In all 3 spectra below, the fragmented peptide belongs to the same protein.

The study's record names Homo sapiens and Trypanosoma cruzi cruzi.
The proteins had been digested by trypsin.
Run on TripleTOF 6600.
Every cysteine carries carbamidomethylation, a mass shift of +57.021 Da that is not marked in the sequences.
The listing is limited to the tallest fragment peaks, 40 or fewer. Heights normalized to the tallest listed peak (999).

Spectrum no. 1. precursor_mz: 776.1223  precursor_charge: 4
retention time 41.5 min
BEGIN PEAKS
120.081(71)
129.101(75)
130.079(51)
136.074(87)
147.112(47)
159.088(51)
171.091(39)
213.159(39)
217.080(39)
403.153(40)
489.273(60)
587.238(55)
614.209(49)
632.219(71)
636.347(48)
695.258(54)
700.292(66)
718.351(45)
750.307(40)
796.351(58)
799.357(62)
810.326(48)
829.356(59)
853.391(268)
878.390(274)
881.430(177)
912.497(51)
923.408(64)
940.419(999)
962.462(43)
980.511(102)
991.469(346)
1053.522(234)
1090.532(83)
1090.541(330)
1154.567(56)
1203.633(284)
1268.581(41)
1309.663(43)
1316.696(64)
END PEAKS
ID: KYPTDGSEIVLLTDGEDNTISGCFNEVK
Est. probability: 99%
Labelled peaks:
BEGIN PEAKS
120.081(71) [immonium F]
129.101(75) [y1-H2O]
130.079(51) [n/a]
136.074(87) [immonium Y]
147.112(47) [y1]
159.088(51) [n/a]
171.091(39) [n/a]
213.159(39) [int(IV)]
217.080(39) [int(TD)]
403.153(40) [n/a]
489.273(60) [y4]
587.238(55) [n/a]
614.209(49) [n/a]
632.219(71) [n/a]
636.347(48) [y5]
695.258(54) [n/a]
700.292(66) [n/a]
718.351(45) [n/a]
750.307(40) [n/a]
796.351(58) [y6]
799.357(62) [n/a]
810.326(48) [n/a]
829.356(59) [n/a]
853.391(268) [y7]
878.390(274) [b8]
881.430(177) [n/a]
912.497(51) [n/a]
923.408(64) [y8-NH3]
940.419(999) [y8]
962.462(43) [n/a]
980.511(102) [n/a]
991.469(346) [b9]
1053.522(234) [y9]
1090.532(83) [n/a]
1090.541(330) [b10]
1154.567(56) [y10]
1203.633(284) [b11]
1268.581(41) [y11]
1309.663(43) [n/a]
1316.696(64) [b12]
END PEAKS

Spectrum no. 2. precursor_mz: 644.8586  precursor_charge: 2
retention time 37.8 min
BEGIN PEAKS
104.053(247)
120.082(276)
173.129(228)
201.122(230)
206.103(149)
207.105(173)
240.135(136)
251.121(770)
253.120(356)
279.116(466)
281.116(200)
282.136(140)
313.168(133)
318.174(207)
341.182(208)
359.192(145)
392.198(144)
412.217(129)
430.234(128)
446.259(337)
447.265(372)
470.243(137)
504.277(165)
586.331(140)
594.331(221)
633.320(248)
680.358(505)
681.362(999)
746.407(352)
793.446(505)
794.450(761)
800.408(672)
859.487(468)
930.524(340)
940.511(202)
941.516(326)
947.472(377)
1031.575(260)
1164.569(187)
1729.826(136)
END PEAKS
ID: ASVTALIESVNGK
Est. probability: 99%
Labelled peaks:
BEGIN PEAKS
104.053(247) [n/a]
120.082(276) [n/a]
173.129(228) [n/a]
201.122(230) [n/a]
206.103(149) [n/a]
207.105(173) [n/a]
240.135(136) [b3-H2O]
251.121(770) [n/a]
253.120(356) [n/a]
279.116(466) [n/a]
281.116(200) [n/a]
282.136(140) [n/a]
313.168(133) [n/a]
318.174(207) [y3]
341.182(208) [b4-H2O]
359.192(145) [b4]
392.198(144) [n/a]
412.217(129) [b5-H2O]
430.234(128) [b5]
446.259(337) [n/a]
447.265(372) [n/a]
470.243(137) [n/a]
504.277(165) [y5]
586.331(140) [n/a]
594.331(221) [n/a]
633.320(248) [y6]
680.358(505) [n/a]
681.362(999) [n/a]
746.407(352) [y7]
793.446(505) [n/a]
794.450(761) [n/a]
800.408(672) [n/a]
859.487(468) [y8]
930.524(340) [y9]
940.511(202) [n/a]
941.516(326) [n/a]
947.472(377) [n/a]
1031.575(260) [y10]
1164.569(187) [n/a]
1729.826(136) [n/a]
END PEAKS

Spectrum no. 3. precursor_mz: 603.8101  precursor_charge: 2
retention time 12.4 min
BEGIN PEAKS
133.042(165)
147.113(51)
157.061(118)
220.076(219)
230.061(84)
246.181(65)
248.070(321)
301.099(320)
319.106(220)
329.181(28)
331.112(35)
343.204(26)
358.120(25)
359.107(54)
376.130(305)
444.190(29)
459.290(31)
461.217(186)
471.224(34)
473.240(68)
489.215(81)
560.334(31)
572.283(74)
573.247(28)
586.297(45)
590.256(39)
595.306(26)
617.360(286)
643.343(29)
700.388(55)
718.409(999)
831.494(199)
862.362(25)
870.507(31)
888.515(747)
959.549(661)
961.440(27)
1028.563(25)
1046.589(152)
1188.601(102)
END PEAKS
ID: CSAGITGTNVVK
Est. probability: 99%
Labelled peaks:
BEGIN PEAKS
133.042(165) [a1]
147.113(51) [y1]
157.061(118) [n/a]
220.076(219) [a2]
230.061(84) [b2-H2O]
246.181(65) [y2]
248.070(321) [b2]
301.099(320) [b3-H2O]
319.106(220) [b3]
329.181(28) [int(SAGI)]
331.112(35) [n/a]
343.204(26) [n/a]
358.120(25) [b4-H2O]
359.107(54) [n/a]
376.130(305) [b4]
444.190(29) [n/a]
459.290(31) [y4]
461.217(186) [a5]
471.224(34) [n/a]
473.240(68) [n/a]
489.215(81) [b5]
560.334(31) [y5]
572.283(74) [n/a]
573.247(28) [n/a]
586.297(45) [n/a]
590.256(39) [b6]
595.306(26) [parent-NH3(2+)]
617.360(286) [y6]
643.343(29) [n/a]
700.388(55) [y7-H2O]
718.409(999) [y7]
831.494(199) [y8]
862.362(25) [b9]
870.507(31) [y9-H2O]
888.515(747) [y9]
959.549(661) [y10]
961.440(27) [b10]
1028.563(25) [y11-H2O]
1046.589(152) [y11]
1188.601(102) [n/a]
END PEAKS

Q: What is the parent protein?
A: Calcium-activated chloride channel regulator 1 (CLCA1, A8K7I4, Homo sapiens).

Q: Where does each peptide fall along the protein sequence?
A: CSAGITGTNVVK (187-198), KYPTDGSEIVLLTDGEDNTISGCFNEVK (399-426), ASVTALIESVNGK (624-636).

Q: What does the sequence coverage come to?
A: The peptides cover 53 of the 914 residues, i.e. 6%.